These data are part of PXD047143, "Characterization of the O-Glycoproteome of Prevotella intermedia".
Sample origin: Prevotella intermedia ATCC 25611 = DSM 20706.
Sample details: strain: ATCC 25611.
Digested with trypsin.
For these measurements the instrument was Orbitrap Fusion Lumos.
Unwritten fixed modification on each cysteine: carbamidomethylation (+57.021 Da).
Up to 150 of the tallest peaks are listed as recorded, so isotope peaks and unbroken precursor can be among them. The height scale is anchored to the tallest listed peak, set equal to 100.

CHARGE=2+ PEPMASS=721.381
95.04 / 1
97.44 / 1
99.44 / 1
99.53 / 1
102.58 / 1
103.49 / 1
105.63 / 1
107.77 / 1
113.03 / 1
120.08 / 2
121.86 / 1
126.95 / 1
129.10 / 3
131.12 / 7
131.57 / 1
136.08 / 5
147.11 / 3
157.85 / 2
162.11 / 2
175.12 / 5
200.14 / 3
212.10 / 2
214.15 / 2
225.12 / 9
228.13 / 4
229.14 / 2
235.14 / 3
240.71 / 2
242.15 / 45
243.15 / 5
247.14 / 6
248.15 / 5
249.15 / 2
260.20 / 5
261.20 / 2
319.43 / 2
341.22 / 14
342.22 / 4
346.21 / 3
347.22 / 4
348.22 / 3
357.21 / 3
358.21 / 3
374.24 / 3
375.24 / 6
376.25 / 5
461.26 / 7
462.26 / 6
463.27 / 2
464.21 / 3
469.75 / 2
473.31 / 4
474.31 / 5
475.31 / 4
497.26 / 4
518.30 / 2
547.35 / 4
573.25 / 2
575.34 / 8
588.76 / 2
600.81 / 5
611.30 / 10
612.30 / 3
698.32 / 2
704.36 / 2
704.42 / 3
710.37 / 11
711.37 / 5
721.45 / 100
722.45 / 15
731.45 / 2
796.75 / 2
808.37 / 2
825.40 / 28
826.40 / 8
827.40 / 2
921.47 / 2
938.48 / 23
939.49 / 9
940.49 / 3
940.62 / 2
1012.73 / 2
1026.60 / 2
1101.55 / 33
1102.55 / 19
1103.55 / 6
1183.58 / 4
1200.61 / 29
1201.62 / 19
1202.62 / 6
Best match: LQVYLDVNGQHR, 99%
PTMs: none; Matched intensity: 54%; Bond coverage: 8 of 11; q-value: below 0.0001; Neutral mass: 1440.747 Da; Order taken from the database: L1-Q2, G9-H11
Fragment ions:
136.08 → immonium Y
175.12 → y1
200.14 → int. QV-CO
214.15 → a2
225.12 → b2-NH3
228.13 → int. QV
242.15 → b2
243.15 → b2 iso1
341.22 → b3
342.22 → b3 iso1
469.75 → y8^2+
497.26 → y4
600.81 → y10^2+
611.30 → y5
612.30 → y5 iso1
710.37 → y6
711.37 → y6 iso1
808.37 → y7-NH3
825.40 → y7
826.40 → y7 iso1
827.40 → y7 iso2
938.48 → y8
939.49 → y8 iso1
940.49 → y8 iso2
1101.55 → y9
1102.55 → y9 iso1
1103.55 → y9 iso2
1183.58 → y10-NH3
1200.61 → y10
1201.62 → y10 iso1
1202.62 → y10 iso2